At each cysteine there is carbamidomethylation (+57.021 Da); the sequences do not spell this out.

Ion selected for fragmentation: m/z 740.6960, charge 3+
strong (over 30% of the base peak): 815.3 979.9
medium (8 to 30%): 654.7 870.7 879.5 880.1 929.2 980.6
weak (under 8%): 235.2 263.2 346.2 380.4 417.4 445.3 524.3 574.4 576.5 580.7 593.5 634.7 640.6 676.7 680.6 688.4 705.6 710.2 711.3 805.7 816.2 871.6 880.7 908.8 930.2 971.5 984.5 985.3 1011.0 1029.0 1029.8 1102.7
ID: YVTVQPYTSQ[Deamidated]SKDEIGFEK (leaning); else YVTVQ[Deamidated]PYTSQSKDEIGFEK (doubtful)
The doubt is over which residue is modified.
Source protein: SH3 and PX domain-containing protein 2A (SH3PXD2A, Q5TCZ1)
Location: 271-289
Taxon: Homo sapiens
Observed mass: 2219.066 Da
Peaks accounted for (best match): 979.9 y17²⁺, 815.3 y14²⁺, 929.2 y16²⁺, 879.5 y15²⁺, 870.7 b15²⁺ or y15-H2O²⁺, 235.2 a2, 445.3 b4-H2O, 263.2 b2, 574.4 b5-NH3, 634.7 y11²⁺, 688.4 b6

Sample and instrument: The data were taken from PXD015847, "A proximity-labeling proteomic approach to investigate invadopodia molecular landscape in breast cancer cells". The analysed material came from Homo sapiens. Sample details: strain: MDA-MB-231; material: cells; extract: avidin pulldown of biotinylated proteins. Peptides were produced with trypsin as the protease. Acquisition instrument: LTQ Orbitrap Velos. Expect fragment mass errors of up to 0.5 m/z.